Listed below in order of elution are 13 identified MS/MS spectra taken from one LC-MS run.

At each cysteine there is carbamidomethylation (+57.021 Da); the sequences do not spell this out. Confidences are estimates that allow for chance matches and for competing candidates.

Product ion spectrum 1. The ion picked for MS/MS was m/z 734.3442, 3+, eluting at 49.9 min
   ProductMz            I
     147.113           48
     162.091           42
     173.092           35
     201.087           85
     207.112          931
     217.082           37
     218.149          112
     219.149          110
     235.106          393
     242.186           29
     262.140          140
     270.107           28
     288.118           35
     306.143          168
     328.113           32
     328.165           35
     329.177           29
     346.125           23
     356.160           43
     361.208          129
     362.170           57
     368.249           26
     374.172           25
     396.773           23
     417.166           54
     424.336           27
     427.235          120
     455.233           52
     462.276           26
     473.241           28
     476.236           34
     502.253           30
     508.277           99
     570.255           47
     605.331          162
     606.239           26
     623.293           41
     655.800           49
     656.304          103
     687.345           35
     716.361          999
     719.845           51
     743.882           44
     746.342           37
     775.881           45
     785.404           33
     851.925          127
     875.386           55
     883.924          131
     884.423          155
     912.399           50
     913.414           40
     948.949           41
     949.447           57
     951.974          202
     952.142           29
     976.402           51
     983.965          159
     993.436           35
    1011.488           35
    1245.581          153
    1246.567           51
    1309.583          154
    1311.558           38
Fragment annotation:
147.113 → y_1 +K
218.149 → y_2 +A
476.236 → y_4 +EE
976.402 → y_8
1309.583 → y_11 +PHV
775.881 → y_13^2 +IK
883.924 → y_15^2 +SE
983.965 → y_17^2 +AE
235.106 → b_2 +SF
306.143 → b_3 +A
329.177 → y_3-H2O
912.399 → y_8-CH4SO
1245.581 → y_11-CH4SO
743.882 → y_13-CH4SO^2
851.925 → y_15-CH4SO^2
746.342 → b_7-H2O
207.112 → a_2
270.107 → internal-AES-H2O
288.118 → internal-AES
328.113 → internal-ESE-H2O
346.125 → internal-ESE
884.423 → y_15^2 iso1
Rank 1: SFAESEIKPHVTHM[Oxidation]DEEAK (prob. 99%)
Modifications: oxidation on M14
Molecular formula: C94H145N25O34S
Share of listed intensity explained: 46%
Precursor neutral mass: 2200.011 Da
Residues the ladder does not order: S1-F2, S5-E6, I7-K8, P9-V11, T12-D15

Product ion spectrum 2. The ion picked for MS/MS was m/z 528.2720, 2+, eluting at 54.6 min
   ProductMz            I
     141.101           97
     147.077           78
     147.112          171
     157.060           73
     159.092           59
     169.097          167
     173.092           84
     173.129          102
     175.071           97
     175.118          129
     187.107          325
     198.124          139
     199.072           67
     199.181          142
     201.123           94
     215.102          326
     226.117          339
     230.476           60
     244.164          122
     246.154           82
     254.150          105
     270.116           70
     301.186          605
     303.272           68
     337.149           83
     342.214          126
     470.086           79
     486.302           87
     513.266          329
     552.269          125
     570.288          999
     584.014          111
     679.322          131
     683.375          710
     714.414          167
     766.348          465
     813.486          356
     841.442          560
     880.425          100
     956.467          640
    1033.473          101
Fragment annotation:
147.112 → y_1 +K
244.164 → y_2 +P
301.186 → y_3 +G
513.266 → y_5 +PD
570.288 → y_6 +G
683.375 → y_7 +L
841.442 → y_9 +GT
956.467 → y_10 +D
215.102 → b_2 +VD
552.269 → y_6-H2O
187.107 → a_2
Rank 1: VDGTLGPDGPK (prob. 99%)
Modifications: none
Molecular formula: C45H74N12O17
Share of listed intensity explained: 56%
Precursor neutral mass: 1054.529 Da
Residues the ladder does not order: G3-T4, P7-D8

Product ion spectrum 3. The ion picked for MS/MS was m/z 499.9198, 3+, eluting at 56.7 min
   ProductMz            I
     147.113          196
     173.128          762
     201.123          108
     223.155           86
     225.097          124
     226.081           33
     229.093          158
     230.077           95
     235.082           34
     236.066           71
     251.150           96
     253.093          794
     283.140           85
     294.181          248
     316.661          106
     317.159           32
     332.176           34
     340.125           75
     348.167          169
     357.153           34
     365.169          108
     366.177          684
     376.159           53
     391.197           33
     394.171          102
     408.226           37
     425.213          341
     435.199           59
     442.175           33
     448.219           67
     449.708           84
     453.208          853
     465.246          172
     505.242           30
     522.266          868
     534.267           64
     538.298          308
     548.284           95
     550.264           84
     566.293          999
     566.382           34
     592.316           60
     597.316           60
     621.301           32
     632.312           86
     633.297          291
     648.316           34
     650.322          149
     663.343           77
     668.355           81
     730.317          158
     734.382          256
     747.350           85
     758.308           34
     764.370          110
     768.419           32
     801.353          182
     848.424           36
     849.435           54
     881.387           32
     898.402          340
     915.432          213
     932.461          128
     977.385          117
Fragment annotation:
147.113 → y_1 +K
294.181 → y_2 +F
408.226 → y_3 +N
465.246 → y_4 +G
522.266 → y_5 +G
650.322 → y_6 +Q
764.370 → y_7 +N
932.461 → y_9 +PA
201.123 → b_2 +SI
453.208 → b_4 +DH
566.293 → b_5 +I
663.343 → b_6 +P
332.176 → b_6^2
734.382 → b_7 +A
848.424 → b_8 +N
391.197 → y_3-NH3
448.219 → y_4-NH3
505.242 → y_5-NH3
633.297 → y_6-NH3
915.432 → y_9-NH3
435.199 → b_4-H2O
548.284 → b_5-H2O
173.128 → a_2
425.213 → a_4
538.298 → a_5
223.155 → internal-HI-CO
225.097 → internal-DH-CO
229.093 → internal-GGN
251.150 → internal-HI
253.093 → internal-DH
283.140 → internal-PAN
357.153 → internal-NQGG
366.177 → internal-IDH
376.159 → internal-GGNF
Rank 1: SIDHIPANQGGNFK (prob. 99%)
Modifications: none
Molecular formula: C65H100N20O21
Share of listed intensity explained: 77%
Precursor neutral mass: 1496.738 Da
Residues the ladder does not order: S1-I2, D3-H4

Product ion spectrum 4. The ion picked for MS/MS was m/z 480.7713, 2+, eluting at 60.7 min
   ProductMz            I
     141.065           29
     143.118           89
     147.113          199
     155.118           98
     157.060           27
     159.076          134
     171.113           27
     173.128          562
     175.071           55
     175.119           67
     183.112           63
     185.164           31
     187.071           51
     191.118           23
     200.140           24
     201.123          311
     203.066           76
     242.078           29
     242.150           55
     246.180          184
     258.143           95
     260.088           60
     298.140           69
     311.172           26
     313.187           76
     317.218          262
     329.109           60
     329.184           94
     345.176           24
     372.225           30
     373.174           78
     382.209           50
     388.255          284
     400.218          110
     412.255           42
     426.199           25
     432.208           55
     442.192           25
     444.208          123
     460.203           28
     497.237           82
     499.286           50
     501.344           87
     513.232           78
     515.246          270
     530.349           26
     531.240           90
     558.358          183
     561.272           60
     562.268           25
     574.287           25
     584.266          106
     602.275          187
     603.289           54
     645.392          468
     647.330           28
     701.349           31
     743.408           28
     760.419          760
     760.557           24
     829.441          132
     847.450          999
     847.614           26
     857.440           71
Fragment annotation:
147.113 → y_1 +K
246.180 → y_2 +V
317.218 → y_3 +A
388.255 → y_4 +A
501.344 → y_5 +L
558.358 → y_6 +G
645.392 → y_7 +S
760.419 → y_8 +D
847.450 → y_9 +S
201.123 → b_2 +LS
460.203 → b_5 +DSG
829.441 → y_9-H2O
183.112 → b_2-H2O
298.140 → b_3-H2O
442.192 → b_5-H2O
173.128 → a_2
432.208 → a_5
143.118 → internal-GL-CO
171.113 → internal-GL
175.071 → internal-SD-CO
203.066 → internal-SD
242.078 → internal-DSG-H2O
242.150 → internal-GLA
258.143 → internal-SGL
260.088 → internal-DSG
313.187 → internal-GLAA
329.184 → internal-SGLA
373.174 → internal-DSGL
Rank 1: LSDSGLAAVK (prob. 99%)
Modifications: none
Molecular formula: C41H73N11O15
Share of listed intensity explained: 71%
Precursor neutral mass: 959.528 Da
Residues the ladder does not order: none

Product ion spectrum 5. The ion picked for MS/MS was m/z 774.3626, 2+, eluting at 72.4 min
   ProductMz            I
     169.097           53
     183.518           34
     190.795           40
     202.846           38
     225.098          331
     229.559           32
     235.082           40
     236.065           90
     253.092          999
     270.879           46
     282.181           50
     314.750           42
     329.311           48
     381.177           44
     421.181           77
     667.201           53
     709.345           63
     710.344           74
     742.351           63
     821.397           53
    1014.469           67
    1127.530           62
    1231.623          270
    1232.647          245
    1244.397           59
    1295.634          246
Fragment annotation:
381.177 → y_3 +SM[Oxidation]K
1014.469 → y_9
1127.530 → y_10 +I
1295.634 → y_12 +PA
253.092 → b_2 +DH
421.181 → b_4 +PA
1231.623 → y_12-CH4SO
235.082 → b_2-H2O
225.098 → a_2
169.097 → internal-PA
282.181 → internal-PAI
Rank 1: DHPAIETAFANSM[Oxidation]K (prob. 90%)
Modifications: oxidation on M13
Molecular formula: C66H102N18O23S
Share of listed intensity explained: 70%
Precursor neutral mass: 1546.711 Da
Residues the ladder does not order: D1-H2, P3-A4, E6-N11, S12-K14

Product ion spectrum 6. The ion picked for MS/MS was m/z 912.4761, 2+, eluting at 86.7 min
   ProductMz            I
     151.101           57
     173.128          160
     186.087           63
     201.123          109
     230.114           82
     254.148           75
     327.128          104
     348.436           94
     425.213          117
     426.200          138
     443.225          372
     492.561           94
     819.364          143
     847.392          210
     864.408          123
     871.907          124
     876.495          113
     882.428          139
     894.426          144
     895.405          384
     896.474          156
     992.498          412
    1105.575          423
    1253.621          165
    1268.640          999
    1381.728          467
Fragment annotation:
992.498 → y_9
1105.575 → y_10 +L
1268.640 → y_11 +Y
1381.728 → y_12 +I
201.123 → b_2 +SL
443.225 → b_5 +GNA
425.213 → b_5-H2O
426.200 → b_5-NH3
173.128 → a_2
186.087 → internal-NA
Rank 1: SLGNAIYLSDDADTIKK (prob. 90%)
Modifications: none
Molecular formula: C79H130N20O29
Share of listed intensity explained: 60%
Precursor neutral mass: 1822.938 Da
Residues the ladder does not order: S1-L2, G3-A5, S9-K17

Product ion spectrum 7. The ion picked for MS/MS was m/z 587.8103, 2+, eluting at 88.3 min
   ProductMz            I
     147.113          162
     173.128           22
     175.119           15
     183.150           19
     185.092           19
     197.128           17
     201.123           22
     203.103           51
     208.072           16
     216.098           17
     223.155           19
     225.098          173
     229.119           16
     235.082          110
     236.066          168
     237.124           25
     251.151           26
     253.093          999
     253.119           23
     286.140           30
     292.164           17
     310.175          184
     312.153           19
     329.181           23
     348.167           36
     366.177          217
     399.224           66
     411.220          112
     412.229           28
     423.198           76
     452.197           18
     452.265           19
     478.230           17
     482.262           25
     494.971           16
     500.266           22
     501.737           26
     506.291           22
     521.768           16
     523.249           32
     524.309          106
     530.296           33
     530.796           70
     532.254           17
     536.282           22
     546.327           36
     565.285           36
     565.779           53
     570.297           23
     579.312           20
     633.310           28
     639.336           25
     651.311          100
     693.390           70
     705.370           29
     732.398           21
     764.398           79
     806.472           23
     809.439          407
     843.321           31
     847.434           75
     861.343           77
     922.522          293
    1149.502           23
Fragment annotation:
147.113 → y_1 +K
310.175 → y_2 +Y
411.220 → y_3 +T
524.309 → y_4 +L
639.336 → y_5 +D
809.439 → y_7 +GL
922.522 → y_8 +L
530.296 → y_9^2 +H
253.093 → b_2 +DH
366.177 → b_3 +L
423.198 → b_4 +G
536.282 → b_5 +L
651.311 → b_6 +D
764.398 → b_7 +L
292.164 → y_2-H2O
235.082 → b_2-H2O
348.167 → b_3-H2O
847.434 → b_8-H2O
225.098 → a_2
201.123 → internal-LD-CO
223.155 → internal-HL-CO
229.119 → internal-LD
251.151 → internal-HL
286.140 → internal-GLD
399.224 → internal-LGLD
Rank 1: DHLGLDLTYK (prob. 99%)
Modifications: none
Molecular formula: C53H83N13O17
Share of listed intensity explained: 73%
Precursor neutral mass: 1173.606 Da
Residues the ladder does not order: none

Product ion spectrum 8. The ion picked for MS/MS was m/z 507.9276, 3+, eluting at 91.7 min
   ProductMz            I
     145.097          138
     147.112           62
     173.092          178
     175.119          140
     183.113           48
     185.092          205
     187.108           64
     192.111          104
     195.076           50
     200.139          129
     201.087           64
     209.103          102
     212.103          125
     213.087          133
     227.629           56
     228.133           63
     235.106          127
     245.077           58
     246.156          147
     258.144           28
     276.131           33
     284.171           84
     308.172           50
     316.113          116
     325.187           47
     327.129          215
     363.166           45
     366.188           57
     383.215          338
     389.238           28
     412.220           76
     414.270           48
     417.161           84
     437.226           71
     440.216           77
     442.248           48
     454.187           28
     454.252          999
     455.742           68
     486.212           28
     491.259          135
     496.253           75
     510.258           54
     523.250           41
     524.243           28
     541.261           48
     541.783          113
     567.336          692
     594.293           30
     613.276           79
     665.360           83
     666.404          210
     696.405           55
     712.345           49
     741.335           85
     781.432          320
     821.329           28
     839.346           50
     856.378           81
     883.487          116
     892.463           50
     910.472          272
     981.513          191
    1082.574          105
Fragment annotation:
175.119 → y_1 +R
246.156 → y_2 +A
383.215 → y_3 +H
192.111 → y_3^2
454.252 → y_4 +A
227.629 → y_4^2
567.336 → y_5 +I
284.171 → y_5^2
666.404 → y_6 +V
781.432 → y_7 +D
910.472 → y_8 +E
455.742 → y_8^2
981.513 → y_9 +A
491.259 → y_9^2
541.783 → y_10^2 +T
213.087 → b_2 +DP
327.129 → b_3 +N
440.216 → b_4 +L
541.261 → b_5 +T
741.335 → b_7 +AE
366.188 → y_3-NH3
437.226 → y_4-NH3
892.463 → y_8-H2O
195.076 → b_2-H2O
523.250 → b_5-H2O
594.293 → b_6-H2O
839.346 → b_8-NH3
185.092 → a_2
412.220 → a_4
145.097 → internal-TA-CO
173.092 → internal-TA
200.139 → internal-NL-CO
201.087 → internal-AE
209.103 → internal-AH
212.103 → internal-PN
228.133 → internal-NL
245.077 → internal-ED
316.113 → internal-AED
325.187 → internal-PNL
417.161 → internal-TAED
Rank 1: DPNLTAEDVIAHAR (prob. 99%)
Modifications: none
Molecular formula: C64H104N20O23
Share of listed intensity explained: 82%
Precursor neutral mass: 1520.761 Da
Residues the ladder does not order: D1-P2
Further peaks fit a co-eluting peptide: DFNHVVIGHILEK, charge 3, m/z 507.61; its peaks: y_1 147.112, y_3 389.238, b_5 613.276, y_6 696.405, b_6 712.345

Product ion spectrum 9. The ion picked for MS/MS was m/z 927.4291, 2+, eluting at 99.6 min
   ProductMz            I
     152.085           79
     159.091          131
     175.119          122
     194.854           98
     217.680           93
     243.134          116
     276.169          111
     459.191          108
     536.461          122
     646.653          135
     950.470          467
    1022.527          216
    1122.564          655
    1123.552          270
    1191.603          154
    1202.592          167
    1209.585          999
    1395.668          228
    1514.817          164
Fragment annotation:
175.119 → y_1 +R
276.169 → y_2 +T
950.470 → y_8
1122.564 → y_10 +TA
1209.585 → y_11 +S
1395.668 → y_12 +W
459.191 → b_5
159.091 → imm(W)
Rank 1: DTAGNWSTATSQATWTR (prob. 90%)
Modifications: none
Molecular formula: C78H116N24O29
Share of listed intensity explained: 64%
Precursor neutral mass: 1852.844 Da
Residues the ladder does not order: D1-N5, T8-A9, T10-W15

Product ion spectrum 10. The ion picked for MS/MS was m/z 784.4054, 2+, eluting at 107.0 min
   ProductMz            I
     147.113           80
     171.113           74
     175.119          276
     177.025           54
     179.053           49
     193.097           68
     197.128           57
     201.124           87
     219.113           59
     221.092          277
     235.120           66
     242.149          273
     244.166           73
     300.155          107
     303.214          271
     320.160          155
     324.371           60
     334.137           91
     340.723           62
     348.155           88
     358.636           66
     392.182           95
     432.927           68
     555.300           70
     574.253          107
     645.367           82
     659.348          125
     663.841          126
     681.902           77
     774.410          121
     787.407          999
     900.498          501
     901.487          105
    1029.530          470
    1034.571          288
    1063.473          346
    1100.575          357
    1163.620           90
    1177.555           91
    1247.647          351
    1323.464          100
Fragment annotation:
175.119 → y_1 +R
303.214 → y_2 +K
645.367 → y_5 +QVD
774.410 → y_6 +E
1034.571 → y_8 +FI
663.841 → y_10^2 +YE
171.113 → b_2 +GL
242.149 → b_3 +A
Rank 1: GLAYEFIEQVDKR (prob. 90%)
Modifications: none
Molecular formula: C71H110N18O22
Share of listed intensity explained: 22%
Precursor neutral mass: 1566.796 Da
Residues the ladder does not order: G1-L2, Y4-E5, F6-I7, Q9-D11
Further peaks fit a co-eluting peptide: YGVFAEIGAGQEVAR, charge 2, m/z 783.90; its peaks: b_2 221.092, b_3 320.160, y_6 659.348, y_8 787.407, y_10 1029.530, y_11 1100.575, y_12 1247.647

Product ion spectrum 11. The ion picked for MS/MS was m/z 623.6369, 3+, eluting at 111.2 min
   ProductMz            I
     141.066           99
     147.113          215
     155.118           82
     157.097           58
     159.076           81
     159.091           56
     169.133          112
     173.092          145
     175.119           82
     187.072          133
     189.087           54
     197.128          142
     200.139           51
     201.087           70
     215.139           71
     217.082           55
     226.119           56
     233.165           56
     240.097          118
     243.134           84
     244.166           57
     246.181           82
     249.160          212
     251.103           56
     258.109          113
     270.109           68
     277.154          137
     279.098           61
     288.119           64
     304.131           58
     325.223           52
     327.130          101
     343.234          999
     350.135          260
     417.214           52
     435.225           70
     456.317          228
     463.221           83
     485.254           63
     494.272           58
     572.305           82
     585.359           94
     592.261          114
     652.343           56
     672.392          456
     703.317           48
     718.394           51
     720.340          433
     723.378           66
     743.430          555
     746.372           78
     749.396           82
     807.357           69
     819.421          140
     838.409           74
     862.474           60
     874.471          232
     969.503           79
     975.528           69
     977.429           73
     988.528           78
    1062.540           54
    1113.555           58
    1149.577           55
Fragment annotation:
147.113 → y_1 +K
246.181 → y_2 +V
343.234 → y_3 +P
456.317 → y_4 +I
585.359 → y_5 +E
672.392 → y_6 +S
743.430 → y_7 +A
874.471 → y_8 +M
1062.540 → y_10 +ST
1149.577 → y_11 +S
187.072 → b_2 +AD
350.135 → b_3 +Y
463.221 → b_4 +L
592.261 → b_5 +E
807.357 → b_7 +QS
325.223 → y_3-H2O
977.429 → b_9-H2O
159.076 → a_2
435.225 → a_4
169.133 → internal-PV-CO
189.087 → internal-ST
197.128 → internal-PV
215.139 → internal-LE-CO
217.082 → internal-SE
240.097 → internal-EQ-H2O
243.134 → internal-LE
249.160 → internal-YL-CO
251.103 → internal-DY-CO
258.109 → internal-EQ
270.109 → internal-ASE-H2O
277.154 → internal-YL
279.098 → internal-DY
288.119 → internal-ASE
304.131 → internal-TMA
Rank 1: ADYLEQSSTMASEIPVK (prob. 99%)
Modifications: none
Molecular formula: C80H129N19O30S
Share of listed intensity explained: 68%
Precursor neutral mass: 1867.889 Da
Residues the ladder does not order: A1-D2, S8-T9

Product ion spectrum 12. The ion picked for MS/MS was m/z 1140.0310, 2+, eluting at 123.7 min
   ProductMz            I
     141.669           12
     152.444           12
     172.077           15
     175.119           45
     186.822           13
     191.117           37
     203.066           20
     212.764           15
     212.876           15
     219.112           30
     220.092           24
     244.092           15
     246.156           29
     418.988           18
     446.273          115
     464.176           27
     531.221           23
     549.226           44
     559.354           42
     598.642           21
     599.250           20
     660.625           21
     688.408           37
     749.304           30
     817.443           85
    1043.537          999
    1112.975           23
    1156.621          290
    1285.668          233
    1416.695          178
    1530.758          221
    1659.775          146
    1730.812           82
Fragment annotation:
175.119 → y_1 +R
246.156 → y_2 +A
446.273 → y_4 +SL
559.354 → y_5 +I
688.408 → y_6 +E
817.443 → y_7 +E
1043.537 → y_9 +PE
1156.621 → y_10 +L
1285.668 → y_11 +E
1416.695 → y_12 +M
1530.758 → y_13 +N
1659.775 → y_14 +E
1730.812 → y_15 +A
219.112 → b_2 +AF
549.226 → b_5 +SDQ
749.304 → b_7 +AE
531.221 → b_5-H2O
191.117 → a_2
203.066 → internal-SD
244.092 → internal-DQ
Rank 1: AFSDQAENMELPEEEISLAR (prob. 99%)
Modifications: none
Molecular formula: C96H151N25O37S
Share of listed intensity explained: 92%
Precursor neutral mass: 2278.047 Da
Residues the ladder does not order: A1-F2, S3-Q5, P12-E13, S17-L18

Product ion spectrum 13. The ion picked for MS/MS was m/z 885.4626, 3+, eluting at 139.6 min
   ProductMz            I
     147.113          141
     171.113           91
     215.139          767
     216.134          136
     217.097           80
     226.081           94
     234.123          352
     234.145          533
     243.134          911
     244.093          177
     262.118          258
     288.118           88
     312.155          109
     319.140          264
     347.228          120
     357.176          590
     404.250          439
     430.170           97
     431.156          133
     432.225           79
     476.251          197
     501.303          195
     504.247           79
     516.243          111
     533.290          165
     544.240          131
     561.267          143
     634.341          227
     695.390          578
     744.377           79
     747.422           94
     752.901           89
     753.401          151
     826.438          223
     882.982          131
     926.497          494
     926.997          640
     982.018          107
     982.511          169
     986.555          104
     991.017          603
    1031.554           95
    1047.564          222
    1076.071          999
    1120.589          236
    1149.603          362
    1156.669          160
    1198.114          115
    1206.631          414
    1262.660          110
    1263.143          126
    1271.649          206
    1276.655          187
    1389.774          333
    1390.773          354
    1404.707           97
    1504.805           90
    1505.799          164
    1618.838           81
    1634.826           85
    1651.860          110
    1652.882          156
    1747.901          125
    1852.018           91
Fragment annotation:
147.113 → y_1 +K
234.145 → y_2 +S
347.228 → y_3 +L
404.250 → y_4 +G
533.290 → y_5 +E
634.341 → y_6 +T
747.422 → y_7 +I
1120.589 → y_10 +PFE
1389.774 → y_12 +LR
695.390 → y_12^2
1504.805 → y_13 +D
752.901 → y_13^2
1651.860 → y_14 +F
826.438 → y_14^2
882.982 → y_15^2 +I
926.497 → y_16^2 +S
991.017 → y_17^2 +E
1047.564 → y_18^2 +L
1076.071 → y_19^2 +G
1149.603 → y_20^2 +F
1206.631 → y_21^2 +N
243.134 → b_2 +IE
357.176 → b_3 +N
504.247 → b_4 +F
561.267 → b_5 +G
216.134 → y_2-H2O
982.018 → y_17-H2O^2
982.511 → y_17-NH3^2
1198.114 → y_21-NH3^2
544.240 → b_5-NH3
215.139 → a_2
476.251 → a_4
171.113 → internal-GL
226.081 → internal-EN-H2O
234.123 → internal-NF-CO
244.093 → internal-EN
262.118 → internal-NF
288.118 → internal-TEG
319.140 → internal-NFG
432.225 → internal-NFGL
753.401 → y_13^2 iso1
926.997 → y_16^2 iso1
1390.773 → y_12 iso1
Rank 1: IENFGLESIFDLRPFEITEGLSK (prob. 99%)
Modifications: none
Molecular formula: C122H188N28O38
Share of listed intensity explained: 83%
Precursor neutral mass: 2653.366 Da
Residues the ladder does not order: I1-E2, L12-R13, P14-E16

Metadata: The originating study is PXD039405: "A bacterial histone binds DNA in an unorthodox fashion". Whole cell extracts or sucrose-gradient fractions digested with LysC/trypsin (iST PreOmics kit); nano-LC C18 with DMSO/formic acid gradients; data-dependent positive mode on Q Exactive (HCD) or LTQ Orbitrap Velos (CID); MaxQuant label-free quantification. Experimental condition: organism: Bdellovibrio bacteriovorus; material: cells; extract: whole cell extract; method: Q Exactive, HCD, 120 min gradient. Cleavage enzyme: trypsin. For these spectra the fragmentation method was HCD.